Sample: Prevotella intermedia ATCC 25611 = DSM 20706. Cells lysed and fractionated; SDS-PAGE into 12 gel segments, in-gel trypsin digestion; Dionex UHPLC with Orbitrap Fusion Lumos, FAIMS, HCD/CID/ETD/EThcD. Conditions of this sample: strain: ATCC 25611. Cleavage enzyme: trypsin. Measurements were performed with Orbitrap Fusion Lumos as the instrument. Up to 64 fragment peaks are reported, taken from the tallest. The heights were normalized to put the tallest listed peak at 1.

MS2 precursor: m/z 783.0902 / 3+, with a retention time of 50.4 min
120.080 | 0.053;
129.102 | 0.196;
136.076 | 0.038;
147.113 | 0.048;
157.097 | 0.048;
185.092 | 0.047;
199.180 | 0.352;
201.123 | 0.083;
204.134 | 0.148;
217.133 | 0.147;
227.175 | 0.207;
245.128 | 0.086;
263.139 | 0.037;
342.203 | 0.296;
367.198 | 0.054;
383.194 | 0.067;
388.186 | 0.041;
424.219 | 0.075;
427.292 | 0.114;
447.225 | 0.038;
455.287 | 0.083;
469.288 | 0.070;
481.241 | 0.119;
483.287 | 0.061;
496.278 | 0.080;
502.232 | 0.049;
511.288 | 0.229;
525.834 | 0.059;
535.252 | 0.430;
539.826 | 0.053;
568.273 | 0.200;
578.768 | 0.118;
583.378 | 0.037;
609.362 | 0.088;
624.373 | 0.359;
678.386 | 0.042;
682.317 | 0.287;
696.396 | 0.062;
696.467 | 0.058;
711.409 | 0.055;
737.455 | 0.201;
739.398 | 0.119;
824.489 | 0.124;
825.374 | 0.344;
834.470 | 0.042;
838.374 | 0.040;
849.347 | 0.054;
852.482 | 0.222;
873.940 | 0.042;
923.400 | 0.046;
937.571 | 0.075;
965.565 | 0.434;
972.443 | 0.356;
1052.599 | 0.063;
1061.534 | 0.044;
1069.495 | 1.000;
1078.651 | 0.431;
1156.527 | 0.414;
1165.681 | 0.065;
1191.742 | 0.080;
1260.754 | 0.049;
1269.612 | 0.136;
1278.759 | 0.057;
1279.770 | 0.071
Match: IIDIKPDGLLLSPFE[+14.0157]NSGGYGK - 90%
Modifications: methylation on E15
Calculated monoisotopic mass: 2346.2471 Da
Intensity explained: 82%
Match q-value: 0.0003
Observed mass: 2346.249 Da
Peak labels: 120.080: immonium F, 129.102: y1-H2O, 136.076: immonium Y, 147.113: y1, 157.097: internal SP-CO, 185.092: internal SP, 199.180: a2, 201.123: internal LS, 204.134: y2, 217.133: internal PF-CO, 227.175: b2, 245.128: internal PF, 342.203: b3, 367.198: y3, 383.194: internal PDGL, 388.186: internal PFE[+14.0157], 424.219: y4, 427.292: a4, 455.287: b4, 481.241: y5, 483.287: b9++, 496.278: internal PDGLL, 502.232: internal PFE[+14.0157]N, 535.252: y10++, 539.826: b10++, 568.273: y6, 578.768: y11++, 583.378: b5, 609.362: internal PDGLLL, 682.317: y7, 824.489: a8, 825.374: y8, 834.470: b8-H2O, 852.482: b8, 873.940: y17-H2O++, 937.571: a9, 965.565: b9, 972.443: y9, 1069.495: y10, 1078.651: b10, 1156.527: y11, 1191.742: b11, 1260.754: b12-H2O, 1269.612: y12, 1278.759: b12, 1279.770: b12 isotope